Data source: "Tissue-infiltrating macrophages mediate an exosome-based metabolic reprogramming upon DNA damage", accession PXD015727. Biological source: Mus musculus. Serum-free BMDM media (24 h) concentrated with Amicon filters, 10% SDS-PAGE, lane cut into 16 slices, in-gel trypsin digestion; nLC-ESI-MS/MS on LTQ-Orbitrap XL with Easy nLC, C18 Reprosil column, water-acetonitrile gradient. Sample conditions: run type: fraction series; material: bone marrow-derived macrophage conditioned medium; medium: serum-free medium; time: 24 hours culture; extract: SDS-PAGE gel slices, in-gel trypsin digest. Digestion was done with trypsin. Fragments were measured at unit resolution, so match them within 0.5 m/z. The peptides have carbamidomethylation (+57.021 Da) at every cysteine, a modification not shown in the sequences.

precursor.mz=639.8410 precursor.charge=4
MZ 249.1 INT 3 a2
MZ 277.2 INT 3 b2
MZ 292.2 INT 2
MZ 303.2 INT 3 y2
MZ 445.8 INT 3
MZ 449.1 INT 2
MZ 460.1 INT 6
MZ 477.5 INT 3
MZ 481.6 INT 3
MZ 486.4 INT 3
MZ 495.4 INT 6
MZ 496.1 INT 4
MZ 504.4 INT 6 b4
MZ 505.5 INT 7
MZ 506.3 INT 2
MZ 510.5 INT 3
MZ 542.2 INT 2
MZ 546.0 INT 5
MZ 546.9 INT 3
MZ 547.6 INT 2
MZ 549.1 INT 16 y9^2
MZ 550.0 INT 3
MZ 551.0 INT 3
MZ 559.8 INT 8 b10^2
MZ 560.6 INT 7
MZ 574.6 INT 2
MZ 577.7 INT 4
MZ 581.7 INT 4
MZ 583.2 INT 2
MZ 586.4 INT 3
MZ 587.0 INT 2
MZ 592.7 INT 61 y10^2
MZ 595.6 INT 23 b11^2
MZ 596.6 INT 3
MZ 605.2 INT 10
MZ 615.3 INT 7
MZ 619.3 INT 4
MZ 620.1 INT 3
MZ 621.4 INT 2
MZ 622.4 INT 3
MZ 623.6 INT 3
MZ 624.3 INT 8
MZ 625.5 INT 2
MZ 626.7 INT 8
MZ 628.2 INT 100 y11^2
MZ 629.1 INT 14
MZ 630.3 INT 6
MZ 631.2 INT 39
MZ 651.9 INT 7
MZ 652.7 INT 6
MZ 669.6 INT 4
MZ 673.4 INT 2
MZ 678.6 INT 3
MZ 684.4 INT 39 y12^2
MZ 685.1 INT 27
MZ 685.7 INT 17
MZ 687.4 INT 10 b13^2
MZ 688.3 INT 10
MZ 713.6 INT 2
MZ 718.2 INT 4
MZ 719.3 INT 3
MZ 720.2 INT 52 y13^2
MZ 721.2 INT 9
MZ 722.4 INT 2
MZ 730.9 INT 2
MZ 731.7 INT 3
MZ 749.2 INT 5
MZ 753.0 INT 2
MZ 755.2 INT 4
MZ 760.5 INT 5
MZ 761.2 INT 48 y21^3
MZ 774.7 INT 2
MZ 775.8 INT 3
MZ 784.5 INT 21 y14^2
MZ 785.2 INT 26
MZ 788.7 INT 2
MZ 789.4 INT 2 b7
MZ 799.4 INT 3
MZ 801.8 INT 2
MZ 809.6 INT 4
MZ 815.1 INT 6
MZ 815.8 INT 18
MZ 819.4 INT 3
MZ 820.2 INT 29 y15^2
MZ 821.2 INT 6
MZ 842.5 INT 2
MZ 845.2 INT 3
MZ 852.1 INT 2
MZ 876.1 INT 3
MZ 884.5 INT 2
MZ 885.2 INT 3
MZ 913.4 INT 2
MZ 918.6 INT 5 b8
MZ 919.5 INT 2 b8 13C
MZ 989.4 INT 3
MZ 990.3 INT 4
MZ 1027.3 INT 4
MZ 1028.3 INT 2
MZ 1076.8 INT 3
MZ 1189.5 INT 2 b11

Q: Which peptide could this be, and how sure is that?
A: IYKVPSTEAEALASSLM(ox)GLFEKR, probability 0.99

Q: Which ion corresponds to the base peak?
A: m/z 628.2 is due to y11^2, that is, the last 11 residues (ASSLMGLFEKR), charge 2+.